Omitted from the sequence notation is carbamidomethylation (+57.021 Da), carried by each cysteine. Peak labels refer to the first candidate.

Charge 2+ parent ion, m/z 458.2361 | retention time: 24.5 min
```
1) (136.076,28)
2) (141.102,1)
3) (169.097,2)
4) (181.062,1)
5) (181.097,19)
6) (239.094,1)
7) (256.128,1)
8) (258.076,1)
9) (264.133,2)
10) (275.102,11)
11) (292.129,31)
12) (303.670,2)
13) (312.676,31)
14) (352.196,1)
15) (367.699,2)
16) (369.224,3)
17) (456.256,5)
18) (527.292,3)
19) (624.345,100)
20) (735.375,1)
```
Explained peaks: 369.224 [y3 +PPR] | 456.256 [y4 +S] | 527.292 [y5 +A] | 624.345 [y6 +P] | 312.676 [y6++] | 292.129 [b2 +YQ] | 352.196 [y3-NH3] | 303.670 [y6-H2O++] | 735.375 [y7-NH3] | 367.699 [y7-H2O++] | 275.102 [b2-NH3] | 264.133 [a2] | 141.102 [internal-PA-CO] | 169.097 [internal-PA] | 256.128 [internal-PAS] | 136.076 [imm(Y)]
Peptide matches:
  YQPASPPR (confidence 99%)
Mods: none
Elemental formula: C41H62N12O12
Mass error: -3.7 ppm
Taxon: Homo sapiens
Neutral mass: 914.458 Da

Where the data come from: Source organism: Homo sapiens. Tandem mass spectra were obtained by HCD.